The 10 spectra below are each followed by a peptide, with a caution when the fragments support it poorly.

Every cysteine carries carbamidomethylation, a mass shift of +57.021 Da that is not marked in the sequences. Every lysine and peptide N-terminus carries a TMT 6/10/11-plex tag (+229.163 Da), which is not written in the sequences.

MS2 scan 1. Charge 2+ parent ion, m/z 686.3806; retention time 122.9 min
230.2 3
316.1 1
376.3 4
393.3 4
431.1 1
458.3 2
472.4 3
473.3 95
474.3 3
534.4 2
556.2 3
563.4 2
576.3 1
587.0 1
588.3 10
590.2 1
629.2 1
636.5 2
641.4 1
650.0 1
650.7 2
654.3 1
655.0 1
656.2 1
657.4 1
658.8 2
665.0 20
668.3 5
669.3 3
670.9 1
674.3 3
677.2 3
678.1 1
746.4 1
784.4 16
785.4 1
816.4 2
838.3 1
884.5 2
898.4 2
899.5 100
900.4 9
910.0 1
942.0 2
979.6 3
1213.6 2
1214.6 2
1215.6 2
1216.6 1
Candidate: YYIDDPK
Probability correct: 99%
Explained intensity: 76%; Precursor neutral mass: 1370.747 Da; Specificity: one end was not made by the enzyme
Fragment assignments:
mz,ion
899.5,b(5)
473.3,y(2)
784.4,b(4)
588.3,y(3)
900.4,b(5) 13C
376.3,y(1)
393.3,b(1)
556.2,b(2)
669.3,b(3)
677.2,p-H2O++
474.3,y(2) 13C
979.6,y(6)
785.4,b(4) 13C

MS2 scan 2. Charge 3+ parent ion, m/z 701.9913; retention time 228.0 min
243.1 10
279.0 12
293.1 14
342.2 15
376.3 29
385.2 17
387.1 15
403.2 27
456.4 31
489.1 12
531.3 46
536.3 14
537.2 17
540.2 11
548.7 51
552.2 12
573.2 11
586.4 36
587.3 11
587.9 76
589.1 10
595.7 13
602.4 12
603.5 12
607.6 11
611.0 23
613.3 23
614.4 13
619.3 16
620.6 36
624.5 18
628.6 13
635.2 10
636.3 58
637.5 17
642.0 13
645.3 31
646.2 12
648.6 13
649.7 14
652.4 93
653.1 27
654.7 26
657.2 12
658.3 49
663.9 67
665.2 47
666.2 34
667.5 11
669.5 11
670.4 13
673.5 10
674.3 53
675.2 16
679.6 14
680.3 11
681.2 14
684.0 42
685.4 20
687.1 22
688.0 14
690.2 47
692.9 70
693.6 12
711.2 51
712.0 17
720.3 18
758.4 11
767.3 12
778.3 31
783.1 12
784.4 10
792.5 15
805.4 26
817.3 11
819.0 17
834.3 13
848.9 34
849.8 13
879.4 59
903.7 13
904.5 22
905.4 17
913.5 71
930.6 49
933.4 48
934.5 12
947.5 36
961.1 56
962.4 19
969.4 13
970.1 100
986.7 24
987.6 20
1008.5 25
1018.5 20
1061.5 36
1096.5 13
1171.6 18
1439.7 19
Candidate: SDLEMQYETLQEELM(ox)
Probability correct: 90%
Explained intensity: 33%; Precursor neutral mass: 2102.952 Da; Specificity: one end was not made by the enzyme
Fragment assignments:
mz,ion
970.1,b(14)++
913.5,b(13)++
663.9,b(9)++
879.4,y(7)
961.1,b(14)-H2O++
674.3,b(4)
548.7,b(7)++
933.4,b(6)
665.2,y(5)
848.9,b(12)++
778.3,y(6)
805.4,b(5)
1008.5,y(8)
613.3,b(8)++
904.5,b(13)-H2O++
1439.7,b(10)
1171.6,y(9)
720.3,b(10)++
537.2,y(4)
675.2,b(4) 13C
1096.5,b(7)
279.0,y(2)
934.5,b(6) 13C
784.4,b(11)++

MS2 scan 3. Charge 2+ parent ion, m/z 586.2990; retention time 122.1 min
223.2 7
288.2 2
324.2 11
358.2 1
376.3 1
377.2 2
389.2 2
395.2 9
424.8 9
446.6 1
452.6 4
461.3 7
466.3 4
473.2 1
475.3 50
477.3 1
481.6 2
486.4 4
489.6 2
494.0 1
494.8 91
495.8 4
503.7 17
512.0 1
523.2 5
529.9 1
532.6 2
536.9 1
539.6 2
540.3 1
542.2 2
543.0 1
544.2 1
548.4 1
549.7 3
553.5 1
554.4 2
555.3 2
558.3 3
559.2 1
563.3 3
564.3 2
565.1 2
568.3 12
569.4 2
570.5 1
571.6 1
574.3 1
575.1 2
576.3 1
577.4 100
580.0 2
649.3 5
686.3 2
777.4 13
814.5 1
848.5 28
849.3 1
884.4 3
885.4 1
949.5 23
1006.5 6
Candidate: QQYQATGF
Probability correct: 99%
Explained intensity: 45%; Precursor neutral mass: 1170.583 Da; Specificity: one end was not made by the enzyme
Fragment assignments:
mz,ion
577.4,p-H2O++
848.5,b(5)
949.5,b(6)
777.4,b(4)
324.2,y(3)
395.2,y(4)
223.2,y(2)
1006.5,b(7)
649.3,b(3)
523.2,y(5)
486.4,b(2)
686.3,y(6)
849.3,b(5) 13C

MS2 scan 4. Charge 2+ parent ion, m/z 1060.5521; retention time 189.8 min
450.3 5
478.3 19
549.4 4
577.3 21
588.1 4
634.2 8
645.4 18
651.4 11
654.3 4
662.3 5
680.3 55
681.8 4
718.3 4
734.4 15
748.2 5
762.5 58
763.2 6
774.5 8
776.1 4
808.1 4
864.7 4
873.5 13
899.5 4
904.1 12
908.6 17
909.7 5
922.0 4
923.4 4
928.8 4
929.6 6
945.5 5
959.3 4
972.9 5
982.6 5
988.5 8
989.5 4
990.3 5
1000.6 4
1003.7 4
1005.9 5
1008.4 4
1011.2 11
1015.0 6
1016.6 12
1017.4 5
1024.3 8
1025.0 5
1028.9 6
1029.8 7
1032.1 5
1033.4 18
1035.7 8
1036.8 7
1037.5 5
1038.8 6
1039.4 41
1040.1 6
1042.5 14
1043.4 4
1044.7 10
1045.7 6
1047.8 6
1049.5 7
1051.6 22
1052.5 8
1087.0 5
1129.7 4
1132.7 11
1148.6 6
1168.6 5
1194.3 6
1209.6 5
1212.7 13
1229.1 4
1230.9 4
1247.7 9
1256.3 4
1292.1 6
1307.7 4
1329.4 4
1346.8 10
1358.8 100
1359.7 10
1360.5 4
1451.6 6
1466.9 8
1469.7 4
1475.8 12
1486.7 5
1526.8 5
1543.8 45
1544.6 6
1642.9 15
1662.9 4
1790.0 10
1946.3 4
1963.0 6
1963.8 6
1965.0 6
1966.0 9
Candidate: TFVGQPECVVEGALSAAR
Probability correct: 99%
Explained intensity: 48%; Precursor neutral mass: 2119.090 Da; Specificity: one end was not made by the enzyme
Fragment assignments:
mz,ion
1358.8,y(13)
762.5,b(5)
680.3,y(13)++
1543.8,y(15)
1051.6,p-H2O++
577.3,b(3)
478.3,b(2)
645.4,y(7)
1642.9,y(16)
873.5,y(9)
1475.8,b(11)
1132.7,y(11)
1790.0,y(17)
1346.8,b(10)
1359.7,y(13) 13C
1247.7,b(9)
988.5,b(7)
774.5,y(8)
1148.6,b(8)
1526.8,y(15)-NH3
450.3,a(2)
549.4,a(3)
989.5,b(7) 13C
1469.7,y(14)-NH3

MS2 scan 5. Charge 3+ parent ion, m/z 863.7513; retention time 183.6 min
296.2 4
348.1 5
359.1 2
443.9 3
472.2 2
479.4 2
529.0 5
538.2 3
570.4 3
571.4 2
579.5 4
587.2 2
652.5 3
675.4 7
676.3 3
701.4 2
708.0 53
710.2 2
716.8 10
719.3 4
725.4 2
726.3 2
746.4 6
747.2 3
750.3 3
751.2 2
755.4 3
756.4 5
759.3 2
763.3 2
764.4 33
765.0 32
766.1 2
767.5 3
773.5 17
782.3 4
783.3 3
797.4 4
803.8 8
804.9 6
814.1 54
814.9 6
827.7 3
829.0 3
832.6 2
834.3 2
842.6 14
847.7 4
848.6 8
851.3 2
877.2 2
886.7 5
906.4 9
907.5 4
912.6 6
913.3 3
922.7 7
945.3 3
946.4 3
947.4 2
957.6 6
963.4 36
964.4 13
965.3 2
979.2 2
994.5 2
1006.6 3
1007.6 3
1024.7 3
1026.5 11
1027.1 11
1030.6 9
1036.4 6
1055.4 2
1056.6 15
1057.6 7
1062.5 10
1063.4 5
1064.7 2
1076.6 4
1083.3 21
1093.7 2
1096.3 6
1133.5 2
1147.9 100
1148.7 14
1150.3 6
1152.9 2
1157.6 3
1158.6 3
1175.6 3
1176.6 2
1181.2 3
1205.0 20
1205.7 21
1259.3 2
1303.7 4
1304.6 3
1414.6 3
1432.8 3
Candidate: QLGDNEAVTQEIVGCAHLENY
Probability correct: 99%
Explained intensity: 59%; Precursor neutral mass: 2588.232 Da; Specificity: one end was not made by the enzyme
Fragment assignments:
mz,ion
1147.9,b(19)++
814.1,b(13)++
708.0,b(11)++
963.4,y(8)
764.4,b(12)++
1083.3,b(18)++
1205.0,b(20)++
1056.6,b(8)
842.6,b(14)++
964.4,y(8) 13C
1026.5,b(17)++
1062.5,y(9)
716.8,y(12)++
906.4,y(7)
675.4,y(5)
1057.6,b(8) 13C
746.4,y(6)
957.6,b(7)
1063.4,y(9) 13C
907.5,y(7) 13C
296.2,y(2)
1157.6,b(9)
538.2,y(4)
747.2,y(6) 13C
767.5,y(13)++
1175.6,y(10)
1432.8,y(12)
676.3,y(5) 13C
1176.6,y(10) 13C

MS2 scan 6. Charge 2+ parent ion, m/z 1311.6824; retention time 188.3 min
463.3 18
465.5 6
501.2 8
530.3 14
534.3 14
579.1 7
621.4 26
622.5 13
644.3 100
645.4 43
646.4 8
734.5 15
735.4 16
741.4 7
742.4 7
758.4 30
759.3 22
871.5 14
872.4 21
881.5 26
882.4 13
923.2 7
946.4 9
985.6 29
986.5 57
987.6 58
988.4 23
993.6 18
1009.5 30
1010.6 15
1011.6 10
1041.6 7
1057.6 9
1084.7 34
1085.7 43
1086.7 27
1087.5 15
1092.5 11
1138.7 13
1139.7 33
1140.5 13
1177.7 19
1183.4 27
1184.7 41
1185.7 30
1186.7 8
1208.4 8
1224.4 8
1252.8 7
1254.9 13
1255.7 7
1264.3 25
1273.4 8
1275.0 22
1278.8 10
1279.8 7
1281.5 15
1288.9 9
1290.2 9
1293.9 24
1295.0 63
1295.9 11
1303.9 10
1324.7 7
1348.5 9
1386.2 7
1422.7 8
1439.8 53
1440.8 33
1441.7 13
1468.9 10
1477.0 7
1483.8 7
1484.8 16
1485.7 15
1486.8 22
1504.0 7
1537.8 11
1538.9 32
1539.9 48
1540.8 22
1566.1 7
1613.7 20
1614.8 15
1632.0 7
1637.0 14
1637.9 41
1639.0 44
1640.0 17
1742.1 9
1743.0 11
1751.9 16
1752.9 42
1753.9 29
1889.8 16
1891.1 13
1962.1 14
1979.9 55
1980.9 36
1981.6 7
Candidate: LGEDNINVVEGN(deam)EQFISASK
Probability correct: 45%
Not ruled out: LGEDNIN(deam)VVEGNEQFISASK (confidence 40%); LGEDN(deam)INVVEGNEQFISASK (confidence 5%)
Precursor neutral mass: 2621.350 Da
Fragment assignments (first sequence):
mz,ion
644.3,b(4)
1439.8,y(11)
1639.0,y(13) 13C
645.4,b(4) 13C
1637.9,y(13)
1084.7,b(8)
1440.8,y(11) 13C
1538.9,y(12)
1009.5,y(7)
758.4,b(5)
985.6,b(7)
881.5,y(6)
621.4,y(4)
1613.7,b(13)
463.3,y(2)
1751.9,y(14)
1484.8,b(12)
1010.6,y(7) 13C
1614.8,b(13) 13C
734.5,y(5)
1485.7,b(12) 13C
534.3,y(3)
1962.1,y(16)-NH3
871.5,b(6)
622.5,y(4) 13C
1138.7,y(8)
882.4,y(6) 13C
1422.7,y(11)-NH3
501.2,a(3)
741.4,b(5)-NH3

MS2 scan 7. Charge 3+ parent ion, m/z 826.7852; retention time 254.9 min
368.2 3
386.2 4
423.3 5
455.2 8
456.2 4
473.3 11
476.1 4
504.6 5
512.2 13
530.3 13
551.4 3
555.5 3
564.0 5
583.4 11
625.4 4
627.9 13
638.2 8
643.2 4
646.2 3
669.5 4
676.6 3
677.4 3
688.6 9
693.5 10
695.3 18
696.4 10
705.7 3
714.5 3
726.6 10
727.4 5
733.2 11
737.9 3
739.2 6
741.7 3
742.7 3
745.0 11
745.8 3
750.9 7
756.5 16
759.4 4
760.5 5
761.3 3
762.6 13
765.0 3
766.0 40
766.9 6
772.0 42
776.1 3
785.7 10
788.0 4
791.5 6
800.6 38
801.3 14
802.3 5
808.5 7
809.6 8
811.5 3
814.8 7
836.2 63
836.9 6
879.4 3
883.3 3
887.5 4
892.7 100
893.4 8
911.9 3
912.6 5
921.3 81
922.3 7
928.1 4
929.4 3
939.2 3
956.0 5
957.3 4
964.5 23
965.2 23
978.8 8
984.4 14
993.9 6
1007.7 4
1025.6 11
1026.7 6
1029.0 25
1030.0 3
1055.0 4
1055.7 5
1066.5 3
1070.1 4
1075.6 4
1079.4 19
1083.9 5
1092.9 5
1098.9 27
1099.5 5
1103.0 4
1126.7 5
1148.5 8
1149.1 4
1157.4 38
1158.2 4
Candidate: VIINAATLTGAMDVALGSGATGVF
Probability correct: 90%
Explained intensity: 46%; Precursor neutral mass: 2477.334 Da; Specificity: one end was not made by the enzyme
Fragment assignments:
mz,ion
892.7,b(16)++
921.3,b(17)++
836.2,b(15)++
1157.4,b(23)++
800.6,b(14)++
1029.0,b(20)++
964.5,b(18)++
1079.4,b(21)++
695.3,y(8)
1025.6,b(8)
693.5,b(12)++
696.4,y(8) 13C
638.2,y(7)
808.5,y(9)
1026.7,b(8) 13C
1126.7,b(9)
912.6,b(7)
423.3,y(4)
669.5,b(4)
879.4,y(10)
811.5,b(6)
551.4,y(6)
555.5,b(3)

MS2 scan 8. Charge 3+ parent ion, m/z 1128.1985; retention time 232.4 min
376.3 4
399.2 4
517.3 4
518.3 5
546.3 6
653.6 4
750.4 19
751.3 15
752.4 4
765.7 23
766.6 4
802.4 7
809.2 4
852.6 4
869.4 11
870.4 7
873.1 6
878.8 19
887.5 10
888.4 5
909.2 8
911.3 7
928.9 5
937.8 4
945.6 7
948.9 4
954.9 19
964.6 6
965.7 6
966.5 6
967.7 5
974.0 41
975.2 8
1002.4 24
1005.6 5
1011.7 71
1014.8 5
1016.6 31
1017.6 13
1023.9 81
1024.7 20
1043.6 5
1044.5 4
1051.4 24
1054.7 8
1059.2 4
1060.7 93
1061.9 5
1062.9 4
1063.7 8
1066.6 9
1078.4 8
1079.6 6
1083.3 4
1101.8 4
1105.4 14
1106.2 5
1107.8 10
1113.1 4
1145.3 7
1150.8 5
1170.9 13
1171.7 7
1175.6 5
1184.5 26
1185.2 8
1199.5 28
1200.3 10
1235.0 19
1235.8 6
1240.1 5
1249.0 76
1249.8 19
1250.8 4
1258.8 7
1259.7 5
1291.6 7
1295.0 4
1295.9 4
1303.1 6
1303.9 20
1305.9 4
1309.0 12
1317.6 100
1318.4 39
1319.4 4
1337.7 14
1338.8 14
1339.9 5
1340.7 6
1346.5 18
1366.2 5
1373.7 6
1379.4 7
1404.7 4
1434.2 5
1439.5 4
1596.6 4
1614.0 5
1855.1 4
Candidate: ASEVGEVDLERDSSLGGDYMGVHPMGLFW
Probability correct: 99%
Explained intensity: 44%; Precursor neutral mass: 3381.574 Da; Specificity: one end was not made by the enzyme
Fragment assignments:
mz,ion
1317.6,b(23)++
1023.9,b(18)++
1249.0,b(22)++
1016.6,b(8)
1199.5,b(21)++
1184.5,y(21)++
765.7,b(12)++
878.8,b(23)+++
750.4,y(6)
954.9,b(25)+++
1337.7,y(11)
1105.4,b(19)++
1338.8,y(11) 13C
1017.6,b(8) 13C
1170.9,b(20)++
869.4,y(7)-H2O
887.5,y(7)
909.2,b(15)++
1258.8,b(10)
802.4,b(6)
870.4,y(7)-H2O 13C
1043.6,y(9)
1259.7,b(10) 13C
888.4,y(7) 13C
937.8,b(16)++
1044.5,y(9) 13C
517.3,b(3)
852.6,b(14)++

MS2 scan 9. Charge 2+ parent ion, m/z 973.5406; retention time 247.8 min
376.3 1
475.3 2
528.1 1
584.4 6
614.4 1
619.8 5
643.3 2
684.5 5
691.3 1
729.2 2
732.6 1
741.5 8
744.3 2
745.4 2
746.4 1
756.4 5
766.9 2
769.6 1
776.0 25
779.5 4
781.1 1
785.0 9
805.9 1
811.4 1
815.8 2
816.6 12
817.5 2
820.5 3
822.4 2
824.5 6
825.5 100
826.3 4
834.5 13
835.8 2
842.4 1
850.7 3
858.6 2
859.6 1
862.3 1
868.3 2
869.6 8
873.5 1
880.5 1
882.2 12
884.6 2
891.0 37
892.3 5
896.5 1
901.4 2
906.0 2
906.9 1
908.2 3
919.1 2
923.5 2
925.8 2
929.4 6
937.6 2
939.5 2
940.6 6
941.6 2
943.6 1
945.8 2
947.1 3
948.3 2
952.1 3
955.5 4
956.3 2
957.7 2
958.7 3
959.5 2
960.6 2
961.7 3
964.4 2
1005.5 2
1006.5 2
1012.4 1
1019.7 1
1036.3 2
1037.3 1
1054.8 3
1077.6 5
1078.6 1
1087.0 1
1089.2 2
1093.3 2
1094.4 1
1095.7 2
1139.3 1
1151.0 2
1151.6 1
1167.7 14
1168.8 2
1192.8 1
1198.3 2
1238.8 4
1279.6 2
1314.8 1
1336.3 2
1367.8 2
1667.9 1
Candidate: GTSPALIANIAENSVLF
Probability correct: 90%
Explained intensity: 13%; Precursor neutral mass: 1945.067 Da; Specificity: one end was not made by the enzyme
Fragment assignments:
mz,ion
1167.7,b(10)
869.6,b(7)
940.6,b(8)
1077.6,y(10)
756.4,b(6)
779.5,y(7)
1238.8,b(11)
1054.8,b(9)
1367.8,b(12)
941.6,b(8) 13C
1168.8,b(10) 13C
1078.6,y(10) 13C

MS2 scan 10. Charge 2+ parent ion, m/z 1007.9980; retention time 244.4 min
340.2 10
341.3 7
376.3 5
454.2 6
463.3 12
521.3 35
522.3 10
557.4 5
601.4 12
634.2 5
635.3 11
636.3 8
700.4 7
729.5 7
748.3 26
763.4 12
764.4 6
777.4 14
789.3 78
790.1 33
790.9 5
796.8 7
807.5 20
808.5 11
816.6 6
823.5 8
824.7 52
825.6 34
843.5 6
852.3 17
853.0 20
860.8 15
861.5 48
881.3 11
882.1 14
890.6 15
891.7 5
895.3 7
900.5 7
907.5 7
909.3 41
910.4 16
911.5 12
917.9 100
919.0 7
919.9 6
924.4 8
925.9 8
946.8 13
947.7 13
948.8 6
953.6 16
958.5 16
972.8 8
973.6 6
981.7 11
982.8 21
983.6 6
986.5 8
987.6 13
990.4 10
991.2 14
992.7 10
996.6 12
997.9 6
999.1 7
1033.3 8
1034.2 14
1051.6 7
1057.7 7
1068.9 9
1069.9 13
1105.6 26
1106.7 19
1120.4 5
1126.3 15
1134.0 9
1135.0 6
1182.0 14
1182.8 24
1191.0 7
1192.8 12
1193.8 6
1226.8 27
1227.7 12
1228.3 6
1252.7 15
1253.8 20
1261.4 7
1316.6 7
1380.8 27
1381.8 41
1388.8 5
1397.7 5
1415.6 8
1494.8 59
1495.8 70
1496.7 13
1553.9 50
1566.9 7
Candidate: LDVATDNFFQNPELY
Probability correct: 85%
Explained intensity: 17%; Precursor neutral mass: 2013.981 Da; Specificity: one end was not made by the enzyme
Fragment assignments:
mz,ion
1494.8,b(11)
521.3,y(4)
1380.8,b(10)
1105.6,b(8)
1106.7,b(8) 13C
958.5,b(7)
1252.7,b(9)
763.4,y(6)
635.3,y(5)
522.3,y(4) 13C
729.5,b(5)
999.1,p-H2O++
1057.7,y(8)
816.6,a(6)
764.4,y(6) 13C
557.4,b(3)

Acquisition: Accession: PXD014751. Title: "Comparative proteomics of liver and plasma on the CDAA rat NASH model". Origin (species): Rattus norvegicus. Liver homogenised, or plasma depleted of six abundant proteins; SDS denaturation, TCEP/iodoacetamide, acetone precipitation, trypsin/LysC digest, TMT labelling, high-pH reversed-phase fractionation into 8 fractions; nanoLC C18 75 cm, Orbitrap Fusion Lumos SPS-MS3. Sample details: strain: Han Wistar (RjHan:WI); time: 12 weeks on diet; diet: CDAA and CSAA animals mixed in one TMT plex. Digested with trypsin. MS2 spectra: CID, acquired on Orbitrap Fusion Lumos. Expect fragment mass errors of up to 0.5 m/z.